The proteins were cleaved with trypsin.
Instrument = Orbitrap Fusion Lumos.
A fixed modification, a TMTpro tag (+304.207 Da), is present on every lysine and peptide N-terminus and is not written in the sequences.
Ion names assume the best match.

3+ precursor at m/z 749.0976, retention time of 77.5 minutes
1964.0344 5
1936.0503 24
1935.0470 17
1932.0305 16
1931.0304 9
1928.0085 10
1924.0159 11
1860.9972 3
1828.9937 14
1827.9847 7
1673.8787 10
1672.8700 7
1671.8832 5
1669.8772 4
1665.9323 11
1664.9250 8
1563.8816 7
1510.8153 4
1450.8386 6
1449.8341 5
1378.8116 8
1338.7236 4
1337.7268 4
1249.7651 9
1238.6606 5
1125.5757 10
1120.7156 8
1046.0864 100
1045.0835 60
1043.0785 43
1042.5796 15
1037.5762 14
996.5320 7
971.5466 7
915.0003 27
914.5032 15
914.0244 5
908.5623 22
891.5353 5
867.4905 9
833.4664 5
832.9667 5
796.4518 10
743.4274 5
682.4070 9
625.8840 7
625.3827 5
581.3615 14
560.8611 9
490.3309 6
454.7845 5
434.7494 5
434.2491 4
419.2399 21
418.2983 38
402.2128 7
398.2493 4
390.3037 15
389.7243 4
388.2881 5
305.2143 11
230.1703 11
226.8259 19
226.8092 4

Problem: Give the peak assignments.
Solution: 419.2399: y3 +PFR; 908.5623: y5 +GK; 454.7845: y5^2; 1120.7156: y7 +LV; 560.8611: y7^2; 1249.7651: y8 +E; 625.3827: y8^2; 1378.8116: y9 +E; 1449.8341: y10 +A; 1563.8816: y11 +N; 1664.9250: y12 +T; 832.9667: y12^2; 1827.9847: y13 +Y; 914.5032: y13^2; 418.2983: b1 +I; 581.3615: b2 +Y; 682.4070: b3 +T; 796.4518: b4 +N; 867.4905: b5 +A; 996.5320: b6 +E; 1125.5757: b7 +E; 1238.6606: b8 +L; 1337.7268: b9 +V; 914.0244: b11^2 +GK; 402.2128: y3-NH3; 891.5353: y5-NH3; 390.3037: a1; 743.4274: precursor-NH3^3; 305.2143: tag ion; 625.8840: y8^2 M+1; 833.4664: y12^2 M+1; 915.0003: y13^2 M+1; 1338.7236: b9 M+1; 1450.8386: y10 M+1; 1665.9323: y12 M+1; 1828.9937: y13 M+1

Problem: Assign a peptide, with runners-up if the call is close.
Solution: IYTNAEELVGKPFR
How sure: secure
Close rivals: none

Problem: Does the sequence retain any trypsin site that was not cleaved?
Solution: None were missed.

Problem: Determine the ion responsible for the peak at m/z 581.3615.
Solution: That's b2 at m/z 581.3615, in other words the first 2 residues (IY), charge 1+.

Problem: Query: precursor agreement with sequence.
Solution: Since the calculated m/z is 749.0994, the error works out to -2.4 ppm.

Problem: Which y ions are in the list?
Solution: y3, y5, y7, y8, y9, y10, y11, y12 and y13.